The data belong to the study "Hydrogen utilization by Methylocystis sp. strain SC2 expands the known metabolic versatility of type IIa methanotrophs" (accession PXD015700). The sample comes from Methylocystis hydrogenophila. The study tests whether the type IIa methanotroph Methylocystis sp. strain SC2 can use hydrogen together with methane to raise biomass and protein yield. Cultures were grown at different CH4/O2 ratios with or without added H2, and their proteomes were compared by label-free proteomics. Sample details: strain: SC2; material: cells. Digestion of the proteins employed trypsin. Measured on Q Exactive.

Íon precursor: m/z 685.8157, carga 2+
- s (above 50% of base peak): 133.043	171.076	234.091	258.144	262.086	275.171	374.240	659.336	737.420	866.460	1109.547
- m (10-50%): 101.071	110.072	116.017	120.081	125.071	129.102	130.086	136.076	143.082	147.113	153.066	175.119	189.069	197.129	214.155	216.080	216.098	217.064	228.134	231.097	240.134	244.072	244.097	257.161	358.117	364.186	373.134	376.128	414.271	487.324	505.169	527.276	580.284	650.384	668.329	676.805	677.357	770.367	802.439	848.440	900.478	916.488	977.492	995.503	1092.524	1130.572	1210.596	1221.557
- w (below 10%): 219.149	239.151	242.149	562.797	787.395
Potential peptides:
- C[+57.0215]TNEESYLVQK 99%
PTMs: carbamidomethylation on C1
Formula: C57H91N15O22S
Backbone bonds with an ion: 10 of 10
Order taken from the database: none
Matched peaks:
* 101.071 = immonium Q
* 129.102 = y1-H2O
* 130.086 = y1-NH3
* 133.043 = a1
* 136.076 = immonium Y
* 147.113 = y1
* 216.098 = TN internal
* 228.134 = VQ internal
* 234.091 = a2
* 244.072 = b2-H2O
* 257.161 = y2-H2O
* 258.144 = y2-NH3
* 262.086 = b2
* 275.171 = y2
* 358.117 = b3-H2O
* 364.186 = SYL internal
* 373.134 = NEE internal
* 374.240 = y3
* 376.128 = b3
* 487.324 = y4
* 505.169 = b4
* 650.384 = y5
* 676.805 = p-H2O++
* 737.420 = y6
* 866.460 = y7
* 977.492 = y8-H2O
* 995.503 = y8
* 1092.524 = y9-NH3
* 1109.547 = y9
* 1210.596 = y10
Likely also present: QITELQPSEGAAK, 2+, precursor 686.36. Ions: b2 242.149, y7 659.336, y8 787.395, y9 900.478, y11 1130.572